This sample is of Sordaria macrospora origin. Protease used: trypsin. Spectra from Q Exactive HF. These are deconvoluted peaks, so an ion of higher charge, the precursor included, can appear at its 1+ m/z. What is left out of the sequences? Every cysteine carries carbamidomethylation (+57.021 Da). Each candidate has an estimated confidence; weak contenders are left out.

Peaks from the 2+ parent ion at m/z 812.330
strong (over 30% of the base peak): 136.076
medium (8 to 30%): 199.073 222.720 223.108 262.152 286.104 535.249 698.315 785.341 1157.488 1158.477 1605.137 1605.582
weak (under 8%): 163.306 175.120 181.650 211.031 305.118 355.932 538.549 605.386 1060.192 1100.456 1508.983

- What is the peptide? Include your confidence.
  #1 ESSYGSNNSYGSESR	0.99

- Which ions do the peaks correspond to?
  immonium Y: 136.08
y1: 175.12
b2-18: 199.07
y2: 262.15
b3-18: 286.10
y5: 535.25
y6: 698.32
y7: 785.34
y10: 1100.46
y11: 1157.49

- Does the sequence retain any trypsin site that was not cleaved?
  No missed sites.

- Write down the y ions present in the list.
  y1, y2, y5, y6, y7, y10 and y11.

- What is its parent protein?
  Uncharacterized protein (SMACR_00823, A0A8S9A2A6), residues 79 to 93.